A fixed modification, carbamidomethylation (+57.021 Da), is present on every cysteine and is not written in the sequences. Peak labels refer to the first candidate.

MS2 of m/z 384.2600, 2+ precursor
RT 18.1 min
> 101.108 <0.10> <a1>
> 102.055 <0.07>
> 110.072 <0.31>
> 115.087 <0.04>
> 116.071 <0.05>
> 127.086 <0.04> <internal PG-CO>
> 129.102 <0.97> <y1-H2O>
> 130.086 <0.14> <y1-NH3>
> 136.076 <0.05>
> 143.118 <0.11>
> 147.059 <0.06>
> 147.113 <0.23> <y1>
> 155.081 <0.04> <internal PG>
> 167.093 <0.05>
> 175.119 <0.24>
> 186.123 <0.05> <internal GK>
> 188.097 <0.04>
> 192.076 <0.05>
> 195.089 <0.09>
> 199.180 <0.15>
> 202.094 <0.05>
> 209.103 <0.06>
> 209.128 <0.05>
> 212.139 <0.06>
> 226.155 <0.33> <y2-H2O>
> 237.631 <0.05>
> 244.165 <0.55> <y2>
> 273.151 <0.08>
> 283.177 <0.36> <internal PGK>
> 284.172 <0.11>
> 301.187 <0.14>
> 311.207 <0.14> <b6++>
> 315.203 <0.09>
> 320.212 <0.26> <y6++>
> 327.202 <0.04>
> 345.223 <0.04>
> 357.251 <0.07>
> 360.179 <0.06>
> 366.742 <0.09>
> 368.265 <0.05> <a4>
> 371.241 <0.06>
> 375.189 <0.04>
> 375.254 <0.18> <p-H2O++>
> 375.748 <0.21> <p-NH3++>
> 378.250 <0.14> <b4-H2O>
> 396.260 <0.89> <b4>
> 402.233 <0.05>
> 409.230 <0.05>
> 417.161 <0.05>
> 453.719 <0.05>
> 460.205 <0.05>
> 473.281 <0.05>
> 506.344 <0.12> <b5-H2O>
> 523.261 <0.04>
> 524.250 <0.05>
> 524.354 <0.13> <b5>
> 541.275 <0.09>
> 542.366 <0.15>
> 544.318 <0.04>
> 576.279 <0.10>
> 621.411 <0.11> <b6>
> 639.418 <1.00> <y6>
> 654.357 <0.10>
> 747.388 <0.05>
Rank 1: KIPGKPK
Assignment confidence: 0.45
Alternative assignments: KPIGKPK, 0.10; other, 0.45

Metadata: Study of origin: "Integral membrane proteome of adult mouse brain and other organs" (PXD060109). The sample originates from Mus musculus. Experimental condition: genotype: wild type; material: skeletal muscle; extract: integral membrane fraction (carbonate-extracted); time: adult. Cleaved with trypsin.